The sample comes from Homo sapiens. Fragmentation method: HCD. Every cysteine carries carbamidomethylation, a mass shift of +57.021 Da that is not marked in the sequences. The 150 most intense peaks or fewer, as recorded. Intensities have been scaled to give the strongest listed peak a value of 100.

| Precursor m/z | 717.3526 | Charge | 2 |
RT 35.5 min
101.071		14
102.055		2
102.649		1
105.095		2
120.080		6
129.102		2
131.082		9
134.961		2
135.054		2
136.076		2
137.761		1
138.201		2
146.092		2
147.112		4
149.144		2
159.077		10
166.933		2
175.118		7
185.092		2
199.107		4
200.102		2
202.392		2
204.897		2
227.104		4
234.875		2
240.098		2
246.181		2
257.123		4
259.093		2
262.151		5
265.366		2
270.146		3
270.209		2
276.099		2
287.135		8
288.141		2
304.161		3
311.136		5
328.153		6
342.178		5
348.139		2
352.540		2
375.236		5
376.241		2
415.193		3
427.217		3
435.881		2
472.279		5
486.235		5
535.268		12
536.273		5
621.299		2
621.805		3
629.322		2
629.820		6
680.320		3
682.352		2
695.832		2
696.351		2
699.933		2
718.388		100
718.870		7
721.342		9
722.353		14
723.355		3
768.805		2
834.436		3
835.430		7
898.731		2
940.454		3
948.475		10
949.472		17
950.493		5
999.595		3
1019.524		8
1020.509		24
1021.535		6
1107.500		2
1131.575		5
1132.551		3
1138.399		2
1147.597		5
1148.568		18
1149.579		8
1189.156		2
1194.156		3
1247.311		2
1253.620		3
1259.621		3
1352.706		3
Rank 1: SAQQANLWCLSR (confidence 99%)
Mods: only the fixed ones | Formula: C60H96N20O19S | Calculated monoisotopic mass: 1432.6881 Da | Matched intensity: 24% | Bond coverage: 10 of 11 | Protein match: Thyroglobulin (TG, P01266) | Taxon: Homo sapiens | Measured neutral mass: 1432.691 Da | Residues the ladder does not order: S1-A2
Peaks accounted for: Q immonium at 101.071; a2 at 131.082; b2 at 159.077; y1 at 175.118; y2 at 262.151; b3 at 287.135; b3 isotope at 288.141; y3 at 375.236; y3 isotope at 376.241; b4 at 415.193; b5 at 486.235; y4 at 535.268; y4 isotope at 536.273; y10-H2O++ at 629.322; y5 at 721.342; y6 at 834.436; y7 at 948.475; y8 at 1019.524